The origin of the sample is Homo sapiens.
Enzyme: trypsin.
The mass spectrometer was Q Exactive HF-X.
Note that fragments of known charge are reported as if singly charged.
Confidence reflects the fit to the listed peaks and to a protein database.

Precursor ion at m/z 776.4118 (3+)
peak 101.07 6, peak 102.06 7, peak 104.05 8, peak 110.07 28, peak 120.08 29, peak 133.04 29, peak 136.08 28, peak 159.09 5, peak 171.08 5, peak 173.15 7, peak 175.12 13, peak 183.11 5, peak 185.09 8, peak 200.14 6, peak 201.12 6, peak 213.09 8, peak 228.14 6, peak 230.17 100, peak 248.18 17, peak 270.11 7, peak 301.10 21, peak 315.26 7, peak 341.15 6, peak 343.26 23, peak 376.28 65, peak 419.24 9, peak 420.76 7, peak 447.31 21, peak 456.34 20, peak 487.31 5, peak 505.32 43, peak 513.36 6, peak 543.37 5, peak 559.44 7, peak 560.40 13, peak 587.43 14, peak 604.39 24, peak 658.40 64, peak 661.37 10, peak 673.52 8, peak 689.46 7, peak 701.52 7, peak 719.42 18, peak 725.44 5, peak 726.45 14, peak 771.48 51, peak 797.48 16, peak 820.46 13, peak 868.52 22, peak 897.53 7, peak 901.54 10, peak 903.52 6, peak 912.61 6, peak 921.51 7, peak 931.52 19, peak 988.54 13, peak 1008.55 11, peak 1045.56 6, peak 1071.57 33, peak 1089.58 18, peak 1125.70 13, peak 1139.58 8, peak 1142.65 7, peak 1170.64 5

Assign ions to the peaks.
m/z 376.28: y1
m/z 505.32: y2
m/z 604.39: y3
m/z 719.42: y4
m/z 820.46: y5
m/z 921.51: y6
m/z 1008.55: y7
m/z 1139.58: y8
m/z 343.26: b1
m/z 456.34: b2
m/z 543.37: b3
m/z 658.40: b4
m/z 771.48: b5
m/z 931.52: b6
m/z 988.54: b7
m/z 1089.58: b8
m/z 487.31: y2-H2O
m/z 1071.57: b8-H2O
m/z 1170.64: b9-H2O
m/z 315.26: a1
m/z 903.52: a6
m/z 183.11: LS-H2O internal
m/z 201.12: LS internal
m/z 102.06: E immonium
m/z 104.05: M immonium
m/z 133.04: C(cam) immonium
m/z 230.17: cleaved tag

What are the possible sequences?
(tmt)-LLSDLC(cam)GTVMSTTDVEK(tmt)
Est. probability: 99%
Other possibilities: none

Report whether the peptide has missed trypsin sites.
No missed sites.

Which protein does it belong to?
Programmed cell death protein 4 (PDCD4, Q53EL6), residues 222 to 238.

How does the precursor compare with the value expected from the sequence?
Calculated m/z: 776.4128; error: -1.3 ppm.

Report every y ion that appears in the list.
y1, y2, y3, y4, y5, y6, y7 and y8.